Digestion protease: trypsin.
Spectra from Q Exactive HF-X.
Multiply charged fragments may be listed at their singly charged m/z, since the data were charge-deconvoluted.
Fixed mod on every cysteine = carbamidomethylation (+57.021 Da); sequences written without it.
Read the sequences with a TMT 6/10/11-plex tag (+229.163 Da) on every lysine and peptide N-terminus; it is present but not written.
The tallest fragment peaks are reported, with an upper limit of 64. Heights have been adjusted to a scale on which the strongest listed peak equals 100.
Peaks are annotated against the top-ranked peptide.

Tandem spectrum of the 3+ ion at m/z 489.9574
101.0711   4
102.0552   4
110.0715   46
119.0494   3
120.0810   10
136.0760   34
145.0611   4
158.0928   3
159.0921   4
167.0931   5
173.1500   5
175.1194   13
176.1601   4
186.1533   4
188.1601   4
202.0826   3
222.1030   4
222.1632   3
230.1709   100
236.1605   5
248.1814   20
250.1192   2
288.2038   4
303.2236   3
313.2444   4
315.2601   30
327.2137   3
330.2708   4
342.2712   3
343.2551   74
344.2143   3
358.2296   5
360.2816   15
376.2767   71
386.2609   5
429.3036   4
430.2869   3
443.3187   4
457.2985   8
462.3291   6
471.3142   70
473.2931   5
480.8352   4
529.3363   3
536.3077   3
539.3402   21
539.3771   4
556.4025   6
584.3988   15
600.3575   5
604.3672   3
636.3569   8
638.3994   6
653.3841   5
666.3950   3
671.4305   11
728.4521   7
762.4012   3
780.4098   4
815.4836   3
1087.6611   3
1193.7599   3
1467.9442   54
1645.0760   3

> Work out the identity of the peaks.
Q immonium = 101.0711, Y immonium = 136.0760, internal-SG = 145.0611, internal-SN = 202.0826, tag ion = 230.1709, a_1 = 315.2601, b_1 = 343.2551, y_1 = 376.2767, a_2 = 443.3187, b_2 = 471.3142, y_2 = 539.3402, a_3 = 556.4025, b_3 = 584.3988, y_3-17 = 636.3569, y_3 = 653.3841, b_4 = 671.4305, b_5 = 728.4521, y_5-17 = 780.4098, b_6 = 815.4836

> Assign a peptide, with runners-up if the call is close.
IQISGSNYK
P(correct): 99%

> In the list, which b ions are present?
b1, b2, b3, b4, b5 and b6.

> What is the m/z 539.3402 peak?
m/z: 539.3402 | Ion: y_2 | Description: the last 2 residues (YK), charge 1+

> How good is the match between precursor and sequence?
Referenced to the computed m/z of 489.9572, the error is +0.3 ppm.

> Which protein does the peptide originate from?
E3 ubiquitin-protein ligase XIAP (XIAP, P98170), residues 397 to 405.